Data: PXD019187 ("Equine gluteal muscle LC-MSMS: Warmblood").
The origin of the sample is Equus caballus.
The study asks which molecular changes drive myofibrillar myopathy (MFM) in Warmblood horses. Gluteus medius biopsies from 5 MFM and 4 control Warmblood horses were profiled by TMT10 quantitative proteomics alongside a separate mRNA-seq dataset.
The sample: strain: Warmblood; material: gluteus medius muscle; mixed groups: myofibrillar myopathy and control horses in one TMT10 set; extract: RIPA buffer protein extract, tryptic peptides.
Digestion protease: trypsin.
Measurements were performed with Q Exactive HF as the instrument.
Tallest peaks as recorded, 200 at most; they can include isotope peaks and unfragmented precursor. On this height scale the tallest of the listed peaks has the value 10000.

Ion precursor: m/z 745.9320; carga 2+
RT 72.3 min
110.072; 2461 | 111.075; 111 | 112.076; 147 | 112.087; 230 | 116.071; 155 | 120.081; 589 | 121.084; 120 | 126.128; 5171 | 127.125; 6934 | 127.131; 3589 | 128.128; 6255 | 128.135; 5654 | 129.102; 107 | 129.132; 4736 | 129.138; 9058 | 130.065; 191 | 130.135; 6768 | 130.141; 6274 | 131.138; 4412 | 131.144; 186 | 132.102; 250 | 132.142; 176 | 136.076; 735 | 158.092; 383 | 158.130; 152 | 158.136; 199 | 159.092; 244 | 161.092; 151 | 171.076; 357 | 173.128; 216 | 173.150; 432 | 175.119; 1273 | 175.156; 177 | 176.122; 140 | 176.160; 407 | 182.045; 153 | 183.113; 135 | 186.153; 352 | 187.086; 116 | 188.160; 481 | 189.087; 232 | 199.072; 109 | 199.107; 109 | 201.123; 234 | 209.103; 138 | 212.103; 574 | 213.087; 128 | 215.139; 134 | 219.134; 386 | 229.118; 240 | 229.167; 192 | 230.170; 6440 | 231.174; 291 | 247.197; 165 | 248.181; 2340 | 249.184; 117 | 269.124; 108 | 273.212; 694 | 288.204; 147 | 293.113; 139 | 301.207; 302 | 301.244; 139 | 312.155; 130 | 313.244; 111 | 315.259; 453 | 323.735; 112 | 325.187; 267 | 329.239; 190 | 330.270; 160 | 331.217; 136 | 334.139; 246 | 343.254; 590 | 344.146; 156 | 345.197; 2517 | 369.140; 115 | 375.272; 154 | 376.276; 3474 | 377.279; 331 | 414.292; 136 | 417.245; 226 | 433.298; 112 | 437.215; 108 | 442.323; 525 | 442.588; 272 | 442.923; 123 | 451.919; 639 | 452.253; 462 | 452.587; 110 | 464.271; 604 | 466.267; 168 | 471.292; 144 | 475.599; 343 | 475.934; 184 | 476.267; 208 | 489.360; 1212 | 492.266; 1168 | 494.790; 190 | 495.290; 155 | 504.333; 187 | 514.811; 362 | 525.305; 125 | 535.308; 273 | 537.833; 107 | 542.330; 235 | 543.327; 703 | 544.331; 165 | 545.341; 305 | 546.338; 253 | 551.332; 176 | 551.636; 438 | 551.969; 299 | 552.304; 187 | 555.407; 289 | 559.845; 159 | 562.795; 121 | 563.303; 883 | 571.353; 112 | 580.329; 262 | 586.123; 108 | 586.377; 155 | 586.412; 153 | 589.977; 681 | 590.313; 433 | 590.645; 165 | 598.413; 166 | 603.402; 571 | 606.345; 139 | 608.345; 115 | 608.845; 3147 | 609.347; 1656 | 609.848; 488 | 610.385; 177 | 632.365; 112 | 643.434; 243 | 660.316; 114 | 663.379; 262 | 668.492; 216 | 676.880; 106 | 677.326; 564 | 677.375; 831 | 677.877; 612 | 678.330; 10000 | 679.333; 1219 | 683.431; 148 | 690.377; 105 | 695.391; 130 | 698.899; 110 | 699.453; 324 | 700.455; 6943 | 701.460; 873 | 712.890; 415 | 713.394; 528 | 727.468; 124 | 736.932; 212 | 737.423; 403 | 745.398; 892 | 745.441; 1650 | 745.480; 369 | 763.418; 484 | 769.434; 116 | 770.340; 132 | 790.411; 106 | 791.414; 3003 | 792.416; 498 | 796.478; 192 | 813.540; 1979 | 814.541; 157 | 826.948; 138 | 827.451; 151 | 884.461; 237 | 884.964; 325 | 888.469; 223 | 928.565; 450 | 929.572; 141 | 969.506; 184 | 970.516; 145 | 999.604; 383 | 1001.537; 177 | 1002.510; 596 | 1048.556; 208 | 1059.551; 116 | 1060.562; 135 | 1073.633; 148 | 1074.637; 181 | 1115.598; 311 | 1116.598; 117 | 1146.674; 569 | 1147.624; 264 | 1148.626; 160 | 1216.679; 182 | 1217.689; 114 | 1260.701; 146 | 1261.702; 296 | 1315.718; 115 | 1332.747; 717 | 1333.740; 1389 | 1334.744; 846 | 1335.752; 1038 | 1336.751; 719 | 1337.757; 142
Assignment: (tmt)-DFADIPNLK(tmt)
Chance of being right: 99%
Monoisotopic mass: 1489.8546 Da
Share of listed intensity explained: 68%
Precursor neutral mass: 1489.849 Da
Residues the ladder does not order: none
Annotation: immonium F 120.08, immonium F iso1 121.08, reporter ion 126.13, reporter ion 127.13, reporter ion 127.13, reporter ion 128.13, reporter ion 128.14, reporter ion 129.13, reporter ion 129.14, reporter ion 130.14, reporter ion 130.14, reporter ion 131.14, reporter ion 131.14, reporter ion iso1 132.14, int DI-CO 201.12, int PN 212.10, int DI 229.12, cleaved tag 230.17, cleaved tag iso1 231.17, int IPN 325.19, int FAD 334.14, b1 345.20, y1 376.28, y1 iso1 377.28, a2 464.27, y2 489.36, b2 492.27, a3 535.31, b3 563.30, y3-NH3 586.38, y3 603.40, b4-H2O 660.32, b4 678.33, b4 iso1 679.33, y4-NH3 683.43, y4 700.46, y4 iso1 701.46, precursor-H2O^2 736.93, precursor-NH3^2 737.42, a5 763.42, b5 791.41, b5 iso1 792.42, y5 813.54, y5 iso1 814.54, b6 888.47, y6 928.57, y6 iso1 929.57, y7 999.60, b7 1002.51, b8 1115.60, b8 iso1 1116.60, y8 1146.67